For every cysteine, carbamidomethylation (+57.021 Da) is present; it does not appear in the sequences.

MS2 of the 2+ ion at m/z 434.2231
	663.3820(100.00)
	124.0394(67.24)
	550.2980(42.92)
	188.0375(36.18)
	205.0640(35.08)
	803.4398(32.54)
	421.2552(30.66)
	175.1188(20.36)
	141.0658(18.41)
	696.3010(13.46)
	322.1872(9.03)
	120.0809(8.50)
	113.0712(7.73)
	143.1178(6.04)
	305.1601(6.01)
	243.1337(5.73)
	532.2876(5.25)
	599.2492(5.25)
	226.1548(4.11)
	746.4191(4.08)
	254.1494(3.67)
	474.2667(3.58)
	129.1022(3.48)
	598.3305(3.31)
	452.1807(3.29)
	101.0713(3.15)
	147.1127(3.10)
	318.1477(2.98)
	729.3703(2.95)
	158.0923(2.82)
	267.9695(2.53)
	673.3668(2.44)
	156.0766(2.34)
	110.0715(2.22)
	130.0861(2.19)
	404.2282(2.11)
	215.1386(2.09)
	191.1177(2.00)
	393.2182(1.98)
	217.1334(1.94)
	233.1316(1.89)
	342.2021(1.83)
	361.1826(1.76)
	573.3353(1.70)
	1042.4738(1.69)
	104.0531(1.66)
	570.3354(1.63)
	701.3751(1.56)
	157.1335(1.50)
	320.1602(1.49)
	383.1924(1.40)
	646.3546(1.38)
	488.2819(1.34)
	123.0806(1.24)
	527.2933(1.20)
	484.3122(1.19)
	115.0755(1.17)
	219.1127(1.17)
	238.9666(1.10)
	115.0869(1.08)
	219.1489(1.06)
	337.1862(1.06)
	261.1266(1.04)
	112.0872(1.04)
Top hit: GM(+15.99)LEVFR
Probability correct: 99%
Modified residues: oxidation on M2 | Theoretical neutral mass: 866.4320 Da | Matched intensity: 57% | Bonds covered: 5 of 6 | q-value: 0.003 | Taxon: Homo sapiens | Measured neutral mass: 866.432 Da | Stretches of unproven order: G1-M2
Interpreted peaks:
imm M	104.0531
imm R-NH3	112.0872
imm F	120.0809
b2-CH4SO	141.0658
y1-NH3	158.0923
y1	175.1188
b2	205.0640
LE-CO internal	215.1386
M(+15.99)L-CO internal	233.1316
LE internal	243.1337
b3-CH4SO	254.1494
M(+15.99)L internal	261.1266
y2-NH3	305.1601
b3	318.1477
y2	322.1872
LEV internal	342.2021
b4-CH4SO	383.1924
y3-NH3	404.2282
y3	421.2552
y4-H2O	532.2876
y4	550.2980
y5-NH3	646.3546
y5	663.3820
y6-CH4SO	746.4191

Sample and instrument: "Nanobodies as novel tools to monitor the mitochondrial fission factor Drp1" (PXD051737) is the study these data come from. The sample derives from Homo sapiens. Sample details: strain: U2OS; material: cell lysate pull-down (bound fraction); extract: nanotrap immunoprecipitation. The protein sample was treated with trypsin for digestion. Source instrument: Q Exactive HF. Peaks come from MaxQuant's processed lists, in which most multiply charged fragments are given as 1+.